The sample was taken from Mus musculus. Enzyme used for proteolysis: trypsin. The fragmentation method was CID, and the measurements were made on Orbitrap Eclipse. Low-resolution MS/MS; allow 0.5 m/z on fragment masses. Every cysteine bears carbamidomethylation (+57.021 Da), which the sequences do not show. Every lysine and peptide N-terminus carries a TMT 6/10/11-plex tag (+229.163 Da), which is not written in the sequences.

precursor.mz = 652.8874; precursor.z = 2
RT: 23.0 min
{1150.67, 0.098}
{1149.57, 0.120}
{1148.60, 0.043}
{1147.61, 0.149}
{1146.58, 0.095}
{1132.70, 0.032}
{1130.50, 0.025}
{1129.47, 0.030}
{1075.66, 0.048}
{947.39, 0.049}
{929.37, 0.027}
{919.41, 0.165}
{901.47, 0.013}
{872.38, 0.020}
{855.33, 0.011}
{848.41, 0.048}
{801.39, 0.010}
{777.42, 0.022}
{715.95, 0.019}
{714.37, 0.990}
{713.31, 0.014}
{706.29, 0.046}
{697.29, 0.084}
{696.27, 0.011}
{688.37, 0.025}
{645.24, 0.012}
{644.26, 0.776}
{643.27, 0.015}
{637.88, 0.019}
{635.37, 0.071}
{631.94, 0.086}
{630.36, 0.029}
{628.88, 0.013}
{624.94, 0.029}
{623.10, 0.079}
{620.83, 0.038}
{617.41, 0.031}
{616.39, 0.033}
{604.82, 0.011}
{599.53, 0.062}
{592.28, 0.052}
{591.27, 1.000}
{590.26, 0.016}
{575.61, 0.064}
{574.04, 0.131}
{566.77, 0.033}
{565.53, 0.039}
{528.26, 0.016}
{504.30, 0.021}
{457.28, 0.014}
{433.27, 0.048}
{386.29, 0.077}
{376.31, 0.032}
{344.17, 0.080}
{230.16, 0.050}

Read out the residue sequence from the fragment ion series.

Neutral precursor mass: 1303.760 Da, from m/z 652.8874 at charge 2+.

y ladder from the C-terminus, baseline water + proton = 19.018:
y1 376.31: +357.29 = K(+229.16)
y2 433.27: +56.96 = G
y3 504.30: +71.03 = A
y4 591.27: +86.97 = S
y5 706.29: +115.02 = D
y6 777.42: +71.13 = A
y7 848.41: +70.99 = A
y8 919.41: +71.00 = A
Beyond the last y ion, up to the whole peptide (MH+): 385.36 = R with the terminal +229.16

From a start of one proton (1.007), the b ions read from the N-terminal end:
b1 386.29: +385.28 = R with the terminal +229.16
b 599.53: +213.24 = a gap that could be G + R, or N + V
b 714.37: +114.84 = D
b 801.39: +87.02 = S
b 929.37: +127.98 = a gap that could be Q, or A + G
Step from the final b ion to the whole peptide (MH+ - H2O): 357.39 = K(+229.16)

Spectrum assigned to RAAADSAGK (calc. 1303.761 Da).

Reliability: 0.99
Labelled peaks:
m/z 376.31: y1 +K
m/z 433.27: y2 +G
m/z 504.30: y3 +A
m/z 591.27: y4 +S
m/z 706.29: y5 +D
m/z 777.42: y6 +A
m/z 848.41: y7 +A
m/z 919.41: y8 +A
m/z 386.29: b1 +R
m/z 599.53: b4 +AAA
m/z 714.37: b5 +D
m/z 801.39: b6 +S
m/z 929.37: b8 +AG
m/z 688.37: y5-H2O
m/z 697.29: b5-NH3
m/z 644.26: prec-H2O²⁺
m/z 592.28: y4 iso1